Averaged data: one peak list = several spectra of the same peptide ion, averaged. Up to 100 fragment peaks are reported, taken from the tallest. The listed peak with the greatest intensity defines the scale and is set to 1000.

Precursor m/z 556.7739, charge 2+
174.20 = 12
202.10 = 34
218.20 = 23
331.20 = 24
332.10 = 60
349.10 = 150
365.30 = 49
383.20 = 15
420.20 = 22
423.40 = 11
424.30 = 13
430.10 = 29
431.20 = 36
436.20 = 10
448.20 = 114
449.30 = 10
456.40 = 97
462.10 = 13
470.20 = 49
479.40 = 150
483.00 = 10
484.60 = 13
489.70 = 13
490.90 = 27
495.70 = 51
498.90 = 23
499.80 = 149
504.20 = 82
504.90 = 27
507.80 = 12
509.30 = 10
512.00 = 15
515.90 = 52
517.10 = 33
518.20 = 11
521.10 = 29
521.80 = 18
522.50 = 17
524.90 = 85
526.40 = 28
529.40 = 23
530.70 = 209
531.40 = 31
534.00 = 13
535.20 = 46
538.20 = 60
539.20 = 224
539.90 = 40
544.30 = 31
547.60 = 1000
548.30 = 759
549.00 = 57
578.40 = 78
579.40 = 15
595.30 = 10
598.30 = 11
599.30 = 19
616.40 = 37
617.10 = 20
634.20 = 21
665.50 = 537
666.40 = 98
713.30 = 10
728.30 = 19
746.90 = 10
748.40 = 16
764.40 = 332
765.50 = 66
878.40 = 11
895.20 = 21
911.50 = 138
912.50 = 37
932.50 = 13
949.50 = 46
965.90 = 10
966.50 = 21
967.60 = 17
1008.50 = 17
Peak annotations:
  218.20 y2 +AK
  365.30 y3 +F
  479.40 y4 +N
  578.40 y5 +V
  665.50 y6 +S
  764.40 y7 +V
  911.50 y8 +M[+15.9949]
  456.40 y8^2
  499.80 y9^2 +S
  202.10 b2 +NS
  349.10 b3 +M[+15.9949]
  448.20 b4 +V
  535.20 b5 +S
  634.20 b6 +V
  966.50 b9 +NFA
  331.20 b3-H2O
  332.10 b3-NH3
  431.20 b4-NH3
  616.40 b6-H2O
  949.50 b9-NH3
  420.20 a4
  547.60 precursor-H2O^2
  449.30 b4 iso1
  579.40 y5 iso1
  666.40 y6 iso1
  765.50 y7 iso1
  912.50 y8 iso1
  967.60 b9 iso1
Possible peptides: {"NSM[+15.9949]VSVNFAK": "very strong"}
Formula: C47H77N13O16S | Matched intensity: 59% | Cleavages seen: 9 of 9 | Protein match: Intermembrane lipid transfer protein vps1302 (vps1302, O42926) | Position in protein: 841-850

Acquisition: Material from Schizosaccharomyces pombe was analysed. Note that fragmentation was by CID. MS2 resolution: low (0.5 m/z tolerance).